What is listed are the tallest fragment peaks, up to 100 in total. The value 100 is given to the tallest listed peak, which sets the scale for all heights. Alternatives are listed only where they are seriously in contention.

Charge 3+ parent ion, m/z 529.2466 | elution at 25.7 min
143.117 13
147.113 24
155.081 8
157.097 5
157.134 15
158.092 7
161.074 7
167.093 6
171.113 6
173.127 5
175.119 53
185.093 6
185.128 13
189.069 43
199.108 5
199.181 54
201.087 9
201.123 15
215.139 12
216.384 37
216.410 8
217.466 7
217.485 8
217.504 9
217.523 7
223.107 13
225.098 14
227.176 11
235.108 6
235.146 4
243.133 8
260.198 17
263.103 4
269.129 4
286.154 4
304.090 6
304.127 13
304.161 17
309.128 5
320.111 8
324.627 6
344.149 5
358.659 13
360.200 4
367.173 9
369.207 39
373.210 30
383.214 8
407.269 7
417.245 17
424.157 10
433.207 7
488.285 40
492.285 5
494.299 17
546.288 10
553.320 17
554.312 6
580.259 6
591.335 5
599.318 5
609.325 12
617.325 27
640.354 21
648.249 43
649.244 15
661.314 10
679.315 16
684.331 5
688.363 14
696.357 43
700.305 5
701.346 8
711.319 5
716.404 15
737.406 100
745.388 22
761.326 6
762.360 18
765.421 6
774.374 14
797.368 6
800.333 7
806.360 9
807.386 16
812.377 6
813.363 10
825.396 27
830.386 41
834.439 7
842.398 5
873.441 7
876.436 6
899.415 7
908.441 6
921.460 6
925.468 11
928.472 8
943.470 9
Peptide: SHHDGNIESDSFLK
Chance of being right: 0.99
Modified residues: none | Theoretical neutral mass: 1584.7168 Da | Share of listed intensity explained: 18% | Backbone bonds with an ion: 9 of 13 | Protein match: Protein SON (SON, F1MYN8) | Taxon: Bos taurus | Observed mass: 1584.718 Da | Residues the ladder does not order: S1-H2, H3-N6
Fragment assignments:
147.113	y1
225.098	b2
260.198	y2
324.627	b6(2+)
344.149	b3-H2O
407.269	y3
494.299	y4
609.325	y5
648.249	b6
696.357	y6
711.319	b13-H2O(2+)
761.326	b7
807.386	y7-H2O
825.396	y7
921.460	y8-NH3

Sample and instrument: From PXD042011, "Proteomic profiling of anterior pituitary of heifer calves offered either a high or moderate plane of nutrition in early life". Sample organism: Bos taurus. Recorded for this sample: material: anterior pituitary; time: 21 weeks of age. Proteins were subjected to digestion with trypsin. The instrument was Q Exactive HF, and the fragmentation method was HCD.